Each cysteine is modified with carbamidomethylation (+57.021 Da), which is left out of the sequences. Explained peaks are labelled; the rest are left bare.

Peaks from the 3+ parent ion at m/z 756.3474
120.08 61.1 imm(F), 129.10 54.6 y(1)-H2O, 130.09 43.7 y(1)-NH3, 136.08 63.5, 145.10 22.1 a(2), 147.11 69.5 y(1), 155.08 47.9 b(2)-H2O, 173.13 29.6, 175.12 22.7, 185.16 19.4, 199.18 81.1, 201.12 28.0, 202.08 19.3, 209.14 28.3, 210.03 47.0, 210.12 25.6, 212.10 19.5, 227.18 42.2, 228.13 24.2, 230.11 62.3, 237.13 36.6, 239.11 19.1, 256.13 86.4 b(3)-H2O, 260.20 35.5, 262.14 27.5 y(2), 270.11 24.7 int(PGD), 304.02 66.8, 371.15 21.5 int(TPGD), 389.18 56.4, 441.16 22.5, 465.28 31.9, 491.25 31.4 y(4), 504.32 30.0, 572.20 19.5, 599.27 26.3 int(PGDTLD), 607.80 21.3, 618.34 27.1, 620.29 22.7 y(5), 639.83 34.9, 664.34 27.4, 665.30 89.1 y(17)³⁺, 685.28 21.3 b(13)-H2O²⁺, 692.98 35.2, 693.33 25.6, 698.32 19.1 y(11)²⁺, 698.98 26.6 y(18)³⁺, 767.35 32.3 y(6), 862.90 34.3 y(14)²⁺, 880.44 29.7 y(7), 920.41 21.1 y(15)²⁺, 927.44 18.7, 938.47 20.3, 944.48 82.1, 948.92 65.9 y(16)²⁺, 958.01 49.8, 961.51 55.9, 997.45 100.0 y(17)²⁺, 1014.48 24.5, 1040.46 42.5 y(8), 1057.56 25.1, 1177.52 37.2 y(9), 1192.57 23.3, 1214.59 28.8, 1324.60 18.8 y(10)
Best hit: ATTPGDTLDAFHCLFETQDK (high, 99%)
Modified residues: only the fixed ones
Intensity explained: 45%
Protein's organism: Homo sapiens
Observed mass: 2266.020 Da
Order not shown by the fragments: A1-T2, T7-D9, T17-Q18

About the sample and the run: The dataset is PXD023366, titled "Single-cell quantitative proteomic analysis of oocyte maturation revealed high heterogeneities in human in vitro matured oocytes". This one is from Homo sapiens. Proteins were subjected to digestion with trypsin. Recorded with HCD fragmentation (instrument: Q Exactive HF).